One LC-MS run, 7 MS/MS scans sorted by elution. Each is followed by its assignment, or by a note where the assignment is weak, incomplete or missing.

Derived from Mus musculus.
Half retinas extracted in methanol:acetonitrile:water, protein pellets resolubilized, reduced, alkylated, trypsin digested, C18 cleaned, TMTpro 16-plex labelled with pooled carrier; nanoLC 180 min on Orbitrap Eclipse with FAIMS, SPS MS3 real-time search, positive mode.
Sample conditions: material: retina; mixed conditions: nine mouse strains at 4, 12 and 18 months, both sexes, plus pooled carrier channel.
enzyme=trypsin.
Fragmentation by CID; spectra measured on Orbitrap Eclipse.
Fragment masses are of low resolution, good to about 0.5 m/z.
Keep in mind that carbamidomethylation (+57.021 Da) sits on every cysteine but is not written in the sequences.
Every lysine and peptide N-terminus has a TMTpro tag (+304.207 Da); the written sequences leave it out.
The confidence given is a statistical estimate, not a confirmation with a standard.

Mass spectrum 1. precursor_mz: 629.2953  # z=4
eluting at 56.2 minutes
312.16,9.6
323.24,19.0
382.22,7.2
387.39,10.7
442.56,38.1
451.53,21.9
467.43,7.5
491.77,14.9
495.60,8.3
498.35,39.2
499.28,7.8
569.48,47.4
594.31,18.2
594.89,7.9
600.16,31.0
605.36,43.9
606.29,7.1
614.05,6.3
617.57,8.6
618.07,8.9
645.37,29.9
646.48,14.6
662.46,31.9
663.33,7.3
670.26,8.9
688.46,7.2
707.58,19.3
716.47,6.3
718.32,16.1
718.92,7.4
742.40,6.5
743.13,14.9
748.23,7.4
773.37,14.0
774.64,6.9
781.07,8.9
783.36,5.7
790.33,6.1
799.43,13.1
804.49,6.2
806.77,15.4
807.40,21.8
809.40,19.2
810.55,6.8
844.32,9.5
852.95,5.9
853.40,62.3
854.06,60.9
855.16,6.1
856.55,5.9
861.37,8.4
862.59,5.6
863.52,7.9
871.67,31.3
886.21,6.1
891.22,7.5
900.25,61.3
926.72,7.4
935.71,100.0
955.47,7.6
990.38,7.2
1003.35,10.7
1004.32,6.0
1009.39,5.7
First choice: NAN(deam)GFPYREEEEGAFGEHR, favoured / N(deam)ANGFPYREEEEGAFGEHR, outside chance
Localization is not certain.
Precursor neutral mass: 2513.152 Da
Ion assignments, taking the likeliest candidate: {"312.16": "y2", "323.24": "y5++", "387.39": "y7++", "498.35": "y4", "499.28": "y4 iso1", "569.48": "y14+++", "605.36": "b3", "606.29": "b3 iso1", "645.37": "y5 or y11++", "662.46": "b4", "663.33": "b4 iso1", "716.47": "y6", "742.40": "b10++", "773.37": "y7", "781.07": "b18+++", "806.77": "b11++", "809.40": "b5", "810.55": "b5 iso1", "853.40": "y14++", "871.67": "b12++", "900.25": "b13++", "935.71": "b14++", "955.47": "y16++"}

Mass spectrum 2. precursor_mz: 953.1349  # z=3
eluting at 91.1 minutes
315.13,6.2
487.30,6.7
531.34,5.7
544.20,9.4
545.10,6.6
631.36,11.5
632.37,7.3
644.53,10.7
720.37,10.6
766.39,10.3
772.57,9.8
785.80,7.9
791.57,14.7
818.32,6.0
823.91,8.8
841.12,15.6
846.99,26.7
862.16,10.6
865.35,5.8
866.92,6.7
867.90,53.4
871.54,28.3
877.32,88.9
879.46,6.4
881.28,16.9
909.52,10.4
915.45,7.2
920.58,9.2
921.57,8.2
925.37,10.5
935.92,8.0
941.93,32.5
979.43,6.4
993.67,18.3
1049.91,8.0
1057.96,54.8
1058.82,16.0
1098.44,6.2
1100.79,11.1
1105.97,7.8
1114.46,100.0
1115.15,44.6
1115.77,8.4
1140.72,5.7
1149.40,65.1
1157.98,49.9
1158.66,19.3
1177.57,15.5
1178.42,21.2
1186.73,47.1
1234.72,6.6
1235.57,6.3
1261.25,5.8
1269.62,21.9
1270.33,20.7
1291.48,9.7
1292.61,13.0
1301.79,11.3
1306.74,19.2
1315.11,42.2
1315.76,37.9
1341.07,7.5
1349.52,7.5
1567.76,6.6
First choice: IIIFEQENFQGHSHELSGPCPN, secure
Elemental formula: C120[13C]7H190N32[15N]2O39S
Theoretical neutral mass: 2856.3826 Da
Precursor neutral mass: 2856.383 Da
Specificity: one end was not made by the enzyme
Ion assignments: {"487.30": "y4", "531.34": "b2", "544.20": "y5", "631.36": "y6", "644.53": "b3", "791.57": "b4", "841.12": "y15++", "881.28": "b12++", "909.52": "b21+++", "915.45": "b13-H2O++", "920.58": "b5", "1057.96": "b15++", "1098.44": "y19-H2O++", "1114.46": "b16++", "1157.98": "b17++", "1291.48": "y12", "1315.11": "b20++"}

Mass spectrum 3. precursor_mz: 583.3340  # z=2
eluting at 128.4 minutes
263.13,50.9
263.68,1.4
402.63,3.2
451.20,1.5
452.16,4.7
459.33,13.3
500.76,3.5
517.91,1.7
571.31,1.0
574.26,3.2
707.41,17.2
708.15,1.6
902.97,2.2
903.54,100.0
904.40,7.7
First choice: LSAMPVPF, favoured
Precursor neutral mass: 1164.653 Da
Ion assignments: {"263.13": "y2", "459.33": "y4", "574.26": "p-H2O++", "707.41": "b4", "903.54": "b6", "904.40": "b6 iso1"}

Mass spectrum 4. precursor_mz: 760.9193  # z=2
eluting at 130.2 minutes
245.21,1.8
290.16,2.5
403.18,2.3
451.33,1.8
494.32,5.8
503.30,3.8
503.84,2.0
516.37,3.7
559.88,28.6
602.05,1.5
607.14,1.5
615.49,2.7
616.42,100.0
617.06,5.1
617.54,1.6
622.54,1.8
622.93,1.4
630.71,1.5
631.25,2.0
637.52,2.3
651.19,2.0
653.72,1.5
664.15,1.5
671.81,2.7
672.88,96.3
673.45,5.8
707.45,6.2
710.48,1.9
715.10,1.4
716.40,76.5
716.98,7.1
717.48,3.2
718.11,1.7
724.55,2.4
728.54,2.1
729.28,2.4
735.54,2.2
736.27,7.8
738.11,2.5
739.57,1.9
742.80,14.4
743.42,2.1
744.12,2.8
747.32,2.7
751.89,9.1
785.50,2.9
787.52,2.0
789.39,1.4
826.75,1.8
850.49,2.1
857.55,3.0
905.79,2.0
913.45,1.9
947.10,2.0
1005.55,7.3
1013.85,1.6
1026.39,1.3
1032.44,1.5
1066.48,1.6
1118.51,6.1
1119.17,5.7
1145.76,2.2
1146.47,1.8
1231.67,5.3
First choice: DMANPTALLLSA, probable
Elemental formula: C60[13C]7H114N14[15N]2O21S
Theoretical neutral mass: 1519.8241 Da
Precursor neutral mass: 1519.824 Da
Specificity: one end was not made by the enzyme
Ion assignments: {"290.16": "y3", "403.18": "y4", "516.37": "y5", "736.27": "b4", "751.89": "p-H2O++", "785.50": "y8", "1005.55": "b7", "1118.51": "b8", "1231.67": "b9"}

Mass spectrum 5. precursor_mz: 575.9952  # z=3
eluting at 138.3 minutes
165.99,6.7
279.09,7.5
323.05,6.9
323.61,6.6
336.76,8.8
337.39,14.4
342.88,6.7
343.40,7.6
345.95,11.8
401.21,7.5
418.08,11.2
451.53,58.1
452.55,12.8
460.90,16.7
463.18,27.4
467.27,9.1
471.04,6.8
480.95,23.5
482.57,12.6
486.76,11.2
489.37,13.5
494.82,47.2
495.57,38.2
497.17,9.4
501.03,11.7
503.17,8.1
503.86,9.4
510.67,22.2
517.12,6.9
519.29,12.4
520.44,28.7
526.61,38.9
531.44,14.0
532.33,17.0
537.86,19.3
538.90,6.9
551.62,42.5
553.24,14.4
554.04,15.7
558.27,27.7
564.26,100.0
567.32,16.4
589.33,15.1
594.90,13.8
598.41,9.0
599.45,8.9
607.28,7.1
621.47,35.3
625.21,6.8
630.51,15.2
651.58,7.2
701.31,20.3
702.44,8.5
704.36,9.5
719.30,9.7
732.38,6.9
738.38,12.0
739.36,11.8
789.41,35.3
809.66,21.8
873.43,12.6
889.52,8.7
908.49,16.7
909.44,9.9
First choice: LGNTQGIISAFSTI, probable
Elemental formula: C71[13C]7H129N17[15N]2O24
Theoretical neutral mass: 1724.9633 Da
Precursor neutral mass: 1724.964 Da
Specificity: one end was not made by the enzyme
Ion assignments: {"418.08": "b1", "467.27": "y4", "494.82": "b7++", "551.62": "b8++", "589.33": "b3", "594.90": "b9++", "607.28": "y6-H2O", "621.47": "b10-H2O++", "625.21": "y6", "630.51": "b10++", "738.38": "y7", "908.49": "y9", "909.44": "y9 iso1"}

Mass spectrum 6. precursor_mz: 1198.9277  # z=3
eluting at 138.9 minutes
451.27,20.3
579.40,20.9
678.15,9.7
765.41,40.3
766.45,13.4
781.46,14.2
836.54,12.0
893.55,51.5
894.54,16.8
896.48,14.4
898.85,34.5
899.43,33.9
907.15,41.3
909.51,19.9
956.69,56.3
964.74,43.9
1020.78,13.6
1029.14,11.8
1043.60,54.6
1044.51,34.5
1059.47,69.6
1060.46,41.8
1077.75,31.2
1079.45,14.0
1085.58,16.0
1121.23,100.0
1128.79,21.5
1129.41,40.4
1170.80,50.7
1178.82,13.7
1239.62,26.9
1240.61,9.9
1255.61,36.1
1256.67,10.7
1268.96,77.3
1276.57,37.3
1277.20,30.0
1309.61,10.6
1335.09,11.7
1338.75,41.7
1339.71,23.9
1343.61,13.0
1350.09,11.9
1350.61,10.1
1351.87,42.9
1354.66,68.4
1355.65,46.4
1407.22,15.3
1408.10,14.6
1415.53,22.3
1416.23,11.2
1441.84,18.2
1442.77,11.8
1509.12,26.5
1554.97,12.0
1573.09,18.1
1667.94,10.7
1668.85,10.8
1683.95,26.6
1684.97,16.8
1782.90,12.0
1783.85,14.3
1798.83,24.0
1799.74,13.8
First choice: SFVQNYP(ox)VVSIEDPFDQDDWGAWQK, uncertain / SFVQNYPVVSIEDP(ox)FDQDDWGAWQK, outside chance
Localization is not certain.
Precursor neutral mass: 3593.761 Da
Ion assignments, taking the likeliest candidate: {"451.27": "y1", "579.40": "y2", "765.41": "y3", "836.54": "y4", "893.55": "y5", "894.54": "y5 iso1", "898.85": "y12++", "956.69": "y13++", "1020.78": "y14++", "1043.60": "b6", "1044.51": "b6 iso1", "1077.75": "y15++", "1079.45": "y6 or b16++", "1121.23": "y16++", "1170.80": "y17++", "1255.61": "b8", "1256.67": "b8 iso1", "1276.57": "y19++", "1309.61": "y8", "1351.87": "b20++", "1354.66": "b9", "1355.65": "b9 iso1", "1415.53": "y21++ or b22++", "1441.84": "b10", "1442.77": "b10 iso1", "1509.12": "b23++", "1554.97": "b11", "1573.09": "b24++", "1683.95": "b12", "1684.97": "b12 iso1", "1798.83": "b13", "1799.74": "b13 iso1"}

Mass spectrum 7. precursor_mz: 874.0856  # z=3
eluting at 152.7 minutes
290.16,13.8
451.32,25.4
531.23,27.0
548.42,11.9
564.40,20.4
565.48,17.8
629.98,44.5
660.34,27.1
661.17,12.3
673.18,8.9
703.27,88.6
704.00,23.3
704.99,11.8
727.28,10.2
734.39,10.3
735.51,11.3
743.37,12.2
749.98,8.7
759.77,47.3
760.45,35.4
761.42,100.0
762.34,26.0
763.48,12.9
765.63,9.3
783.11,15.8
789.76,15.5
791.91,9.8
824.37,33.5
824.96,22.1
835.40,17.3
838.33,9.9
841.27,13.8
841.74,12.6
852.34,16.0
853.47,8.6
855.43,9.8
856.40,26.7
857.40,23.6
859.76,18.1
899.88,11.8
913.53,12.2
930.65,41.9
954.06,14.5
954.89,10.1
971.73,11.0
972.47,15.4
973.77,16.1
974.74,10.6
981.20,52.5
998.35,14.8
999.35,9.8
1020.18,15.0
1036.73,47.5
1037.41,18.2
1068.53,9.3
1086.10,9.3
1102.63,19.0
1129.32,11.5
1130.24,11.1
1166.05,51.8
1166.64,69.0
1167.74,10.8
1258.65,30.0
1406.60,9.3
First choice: N(deam)GDENYMEFLEVLTEQLDR, favoured / NGDEN(deam)YMEFLEVLTEQLDR, outside chance
Localization is not certain.
Precursor neutral mass: 2619.235 Da
Ion assignments, taking the likeliest candidate: {"290.16": "y2", "531.23": "y4", "564.40": "a3", "629.98": "b8++", "660.34": "y5", "661.17": "y5 iso1", "703.27": "b9++", "743.37": "y6-H2O", "759.77": "b10++", "761.42": "y6", "762.34": "y6 iso1", "824.37": "b11++", "835.40": "b5", "930.65": "b13++", "981.20": "b14++", "998.35": "b6", "999.35": "b6 iso1", "1036.73": "b15-H2O++", "1102.63": "y9", "1166.05": "b17++", "1258.65": "b8"}